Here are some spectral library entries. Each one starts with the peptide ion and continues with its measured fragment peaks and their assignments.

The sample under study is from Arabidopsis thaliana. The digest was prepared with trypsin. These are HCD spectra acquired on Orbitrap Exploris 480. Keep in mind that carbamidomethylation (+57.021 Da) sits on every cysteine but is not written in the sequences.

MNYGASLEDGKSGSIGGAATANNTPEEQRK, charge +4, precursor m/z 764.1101
129.103  0.181 (y1-H2O)
136.077  0.259 (imm. Y)
147.113  0.067 (y1)
173.094  0.074 (int(AT))
173.131  0.064 (int(SL-CO))
201.071  0.226
201.125  0.103 (int(SL))
216.098  0.074 (int(NT))
218.097  0.106 (a2)
221.094  0.113 (int(YG))
229.066  0.314 (b2-NH3)
229.092  0.070
246.092  1.000 (b2)
250.120  0.203
297.159  0.124
301.153  0.079 (int(DGK))
311.175  0.081
393.710  0.173 (y6^2)
409.154  0.146 (b3)
421.163  0.113
431.276  0.155 (y3)
449.152  0.118 (b4-NH3)
463.754  0.083
492.255  0.089 (y8-H2O^2)
520.188  0.075 (b5-NH3)
558.281  0.124 (y9^2)
560.322  0.076 (y4)
605.783  0.083
644.319  0.118 (y11^2)
647.745  0.069
679.843  0.184 (y12^2)
683.803  0.107
735.369  0.304 (y14-NH3^2)
736.358  0.226
744.373  0.095
746.345  0.086
772.388  0.346 (y15^2)
773.380  0.245
786.415  0.940 (y6)
839.748  0.119 (y25^3)
863.442  0.119 (y17-H2O^2)
882.433  0.212 (y27^3)
887.469  0.284 (y7)
888.461  0.125
901.457  0.102
926.508  0.149
931.452  0.111
936.790  0.135 (y28^3)
944.462  0.343 (y19^2)
1001.499  0.178 (y8)
1037.043  0.100 (y21^2)
1037.538  0.153 (y21^2 M+1)
1037.994  0.086
1094.541  0.123 (y22^2)
1115.551  0.267 (y9)
1150.557  0.087 (y23-NH3^2)
1159.569  0.133
1169.557  0.106 (y10-NH3)
1186.602  0.181 (y10)
1270.604  0.100 (y11-NH3)
1287.629  0.188 (y11)
1323.643  0.096
2779.286  0.086
2959.147  0.085
Est. probability: 0.99

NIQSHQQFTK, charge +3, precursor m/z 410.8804
120.082  0.348 (imm. F)
129.103  0.537 (y1-H2O)
130.087  0.254 (y1-NH3)
141.103  0.237
147.114  0.406 (y1)
155.119  0.248
166.086  0.086
175.121  0.144
183.114  0.226
200.141  1.000 (a2)
211.111  0.080 (b2-NH3)
225.101  0.137 (int(SH))
228.135  0.115 (b2)
230.151  0.134 (y2-H2O)
248.162  0.341 (y2)
322.144  0.084
376.194  0.306
389.814  0.079
394.183  0.091 (int(HQQ))
394.707  0.272 (y6^2)
395.229  0.193 (y3)
399.531  0.146
430.219  0.092
438.223  0.315 (y7^2)
464.192  0.129
481.217  0.102 (int(QSHQ))
484.738  0.158
485.230  0.191
485.726  0.098
493.250  0.296 (y8-H2O^2)
493.744  0.748 (y8-NH3^2)
498.735  0.075
502.252  0.094 (y8^2)
507.249  0.091
507.755  0.096
523.287  0.109 (y4)
563.790  0.110
564.284  0.139
592.254  0.167
622.311  0.102
634.326  0.170 (y5-NH3)
651.352  0.262 (y5)
693.365  0.075
788.407  0.101 (y6)
Est. probability: 0.99

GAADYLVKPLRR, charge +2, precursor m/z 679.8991
129.066  0.129 (b2)
129.103  0.155
132.773  0.063
136.077  0.132 (imm. Y)
175.120  0.634 (y1)
218.212  0.065
234.583  0.063
315.131  0.146 (b4)
393.190  0.087
417.276  0.067
441.308  0.092 (y7^2)
450.202  0.148
522.840  1.000 (y8^2)
524.334  0.141 (y4-NH3)
541.359  0.233 (y4)
580.358  0.080 (y9^2)
591.285  0.118 (b6)
652.436  0.099
662.355  0.112
669.460  0.137 (y5)
670.900  0.144 (p-H2O^2)
671.391  0.421 (p-NH3^2)
751.497  0.141 (y6-NH3)
768.521  0.137 (y6)
843.986  0.080
881.609  0.091 (y7)
1184.701  0.187
1202.726  0.105
Est. probability: 0.99

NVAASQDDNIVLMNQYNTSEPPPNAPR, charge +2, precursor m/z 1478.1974
120.582  0.029
155.472  0.035
175.119  0.042 (y1)
186.124  0.044 (a2)
211.799  0.031
214.120  0.093 (b2)
222.133  0.030
256.041  0.043
272.175  0.086 (y2)
285.159  0.076 (b3)
307.166  0.032
343.212  0.060 (y3)
356.193  0.057 (b4)
432.205  0.073
554.301  0.064 (y5)
571.278  0.038 (b6)
600.297  0.117
651.362  0.109 (y6)
715.082  0.033
731.388  0.073 (y7-NH3)
748.414  1.000 (y7)
749.581  0.050
785.324  0.041
788.328  0.055
915.381  0.050 (b9)
964.496  0.053 (y9)
965.486  0.044
1011.437  0.044 (b10-NH3)
1012.439  0.052 (b10-NH3 M+1)
1028.478  0.112 (b10)
1065.520  0.067 (y10)
1078.436  0.052
1079.462  0.044
1127.548  0.076 (b11)
1157.503  0.045
1173.029  0.050
1173.520  0.096
1174.040  0.066
1179.581  0.075 (y11)
1342.638  0.053 (y12)
1461.642  0.048
1470.696  0.050 (y13)
1471.698  0.060 (y13 M+1)
1584.776  0.051
1585.752  0.168
1715.782  0.088 (y15)
1716.800  0.141
1828.849  0.077 (y16)
1829.873  0.148
1928.002  0.043
1928.947  0.095
Est. probability: 0.99

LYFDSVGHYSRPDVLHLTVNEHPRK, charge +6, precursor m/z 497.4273
120.081  0.804 (imm. F)
129.103  0.034 (y1-H2O)
136.076  1.000 (imm. Y)
145.050  0.044
159.114  0.122
167.094  0.034 (int(GH-CO))
175.073  0.052 (int(DS-CO))
189.077  0.042
195.089  0.060 (int(GH))
203.068  0.037 (int(DS))
217.099  0.062
233.102  0.044
235.109  0.097 (int(FD-CO))
249.161  0.343 (a2)
263.105  0.115 (int(FD))
269.170  0.036 (y4^2)
272.171  0.037
277.157  0.050 (b2)
283.145  0.164
332.124  0.035 (int(FDS-H2O))
350.137  0.050 (int(FDS))
400.269  0.204 (y3)
440.244  0.036 (y7^2)
484.757  0.040
489.288  0.045
490.773  0.071 (y8^2)
537.332  0.084 (y4)
547.311  0.059 (y9^2)
550.295  0.072
550.552  0.049
553.948  0.035
556.043  0.036
560.293  0.059
564.554  0.064
564.804  0.130
565.055  0.067
581.794  0.060
589.322  0.055
589.572  0.064
606.824  0.052 (y10-H2O^2)
607.073  0.036
611.083  0.075
611.332  0.063
615.844  0.054 (y10^2)
616.354  0.044
635.333  0.043
635.583  0.056
635.836  0.051
639.835  0.098
640.088  0.174
640.336  0.144
666.371  0.040 (y5)
687.711  0.083 (y17^3)
727.716  0.035
732.364  0.070
733.393  0.051 (y18^3)
752.401  0.165 (y19^3)
780.412  0.141 (y6)
814.432  0.036 (y21^3)
831.432  0.037
879.473  0.079 (y7)
980.521  0.124 (y8)
1025.522  0.044
1093.608  0.036 (y9)
Est. probability: 0.99